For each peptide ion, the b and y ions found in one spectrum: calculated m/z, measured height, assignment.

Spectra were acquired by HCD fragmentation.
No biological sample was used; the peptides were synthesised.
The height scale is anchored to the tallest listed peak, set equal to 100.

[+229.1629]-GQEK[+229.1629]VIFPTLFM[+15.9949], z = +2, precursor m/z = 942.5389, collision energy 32
166.053 14 y1
287.192 2 b1
313.122 23 y2
415.250 2 b2
426.206 6 y3
544.293 4 b3
557.355 48 b6^2
624.306 21 y5
630.889 100 b7^2
679.416 6 b8^2
729.940 67 b9^2
771.375 8 y6
786.482 68 b10^2
860.016 33 b11^2
901.551 10 b4
1000.619 15 b5
1113.703 21 b6
1260.772 25 b7
1458.872 3 b9
1571.956 2 b10

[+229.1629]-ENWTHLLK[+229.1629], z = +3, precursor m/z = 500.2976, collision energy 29
359.213 2 b1
370.255 27 y4^2
376.276 32 y1
420.779 4 y5^2
449.224 80 b5^2
473.256 6 b2
489.360 100 y2
505.766 36 b6^2
562.309 5 b7^2
570.840 2 y7^2
602.444 59 y3
659.335 14 b3
739.503 14 y4
760.383 51 b4
897.442 6 b5

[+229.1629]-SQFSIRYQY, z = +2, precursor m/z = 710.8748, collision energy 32
182.081 11 y1
310.140 12 y2
317.202 35 b1
445.261 41 b2
473.203 5 y3
474.777 75 b6^2
556.309 14 b7^2
592.329 46 b3
620.338 70 b8^2
679.361 100 b4
742.388 15 y5
792.445 59 b5
829.420 31 y6
976.489 46 y7
1104.547 46 y8

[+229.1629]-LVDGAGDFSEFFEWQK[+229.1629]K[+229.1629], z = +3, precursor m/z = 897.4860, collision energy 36
343.254 65 b1
367.270 6 y2^2
376.276 60 y1
431.300 13 y3^2
442.323 37 b2
524.339 46 y4^2
557.350 100 b3
588.861 17 y5^2
614.371 14 b4
662.395 21 y6^2
685.408 21 b5
733.534 25 y2
735.929 30 y7^2
742.430 11 b6
800.450 15 y8^2
843.966 13 y9^2
857.457 67 b7
861.592 27 y3
917.501 37 y10^2
975.014 5 y11^2
1003.525 18 y12^2
1004.525 16 b8
1039.043 6 y13^2
1047.672 37 y4
1067.554 64 y14^2
1091.557 13 b9
1125.068 21 y15^2
1158.091 11 b16^2
1174.602 20 y16^2
1176.714 26 y5
1220.600 32 b10
1323.782 25 y6
1367.668 15 b11
1470.851 9 y7
1514.736 6 b12
1643.779 12 b13
1686.926 3 y9

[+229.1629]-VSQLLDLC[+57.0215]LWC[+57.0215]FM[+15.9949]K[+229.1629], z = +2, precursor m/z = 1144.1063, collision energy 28
329.239 60 b1
376.276 40 y1
416.271 20 b2
544.329 40 b3
657.413 60 b4
770.497 60 b5
830.410 20 y4
885.524 100 b6
998.608 20 b7
1016.490 20 y5

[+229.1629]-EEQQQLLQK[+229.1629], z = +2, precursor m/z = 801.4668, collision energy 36
359.213 59 b1
376.276 100 y1
488.255 69 b2
504.334 95 y2
616.314 52 b3
617.418 75 y3
730.502 53 y4
744.373 57 b4
858.561 37 y5
872.431 99 b5
985.515 87 b6
986.620 25 y6
1098.599 66 b7
1114.678 25 y7
1226.658 38 b8
1243.721 27 y8

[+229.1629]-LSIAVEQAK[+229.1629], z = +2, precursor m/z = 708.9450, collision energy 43
343.254 66 b1
376.276 53 y1
430.286 100 b2
447.313 41 y2
543.370 54 b3
575.371 32 y3
614.407 87 b4
704.414 34 y4
713.476 30 b5
803.482 18 y5
842.518 24 b6
874.520 23 y6
970.577 13 b7
987.604 7 y7
1041.614 5 b8
1074.636 14 y8

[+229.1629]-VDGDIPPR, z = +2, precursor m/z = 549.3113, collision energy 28
175.119 6 y1
272.172 2 y2
329.239 4 b1
369.224 11 y3
444.266 15 b2
482.309 100 y4
616.314 95 b4
654.357 11 y6
729.398 16 b5
769.384 3 y7
826.451 1 b6

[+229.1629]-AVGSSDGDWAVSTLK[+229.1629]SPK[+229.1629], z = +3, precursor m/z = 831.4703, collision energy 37
301.207 56 b1
376.276 31 y1
400.276 32 b2
457.297 12 b3
459.313 11 y4^2
473.328 70 y2
515.855 9 y5^2
544.329 13 b4
560.361 46 y3
566.379 11 y6^2
609.895 22 y7^2
631.361 8 b5
659.429 21 y8^2
694.948 9 y9^2
746.388 39 b6
787.987 23 y10^2
803.410 6 b7
874.011 15 y12^2
917.618 25 y4
918.437 100 b8
931.525 2 y13^2
967.025 13 b15^2
975.041 2 y14^2
1010.541 9 b16^2
1018.557 4 y15^2
1030.703 12 y5
1047.068 8 y16^2
1096.602 4 y17^2
1104.516 16 b9
1131.750 10 y6
1175.553 27 b10
1218.782 28 y7
1274.621 13 b11
1317.851 11 y8
1361.653 4 b12
1388.888 6 y9
1462.701 3 b13
1933.043 1 b15

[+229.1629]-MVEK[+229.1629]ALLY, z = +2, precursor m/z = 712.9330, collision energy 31
295.165 2 y2
361.211 12 b1
460.279 7 b2
473.793 10 b4^2
509.312 35 b5^2
565.854 100 b6^2
589.322 10 b3
622.396 98 b7^2
836.544 8 y5
946.580 2 b4
965.587 9 y6
1017.617 3 b5
1064.655 15 y7
1130.701 2 b6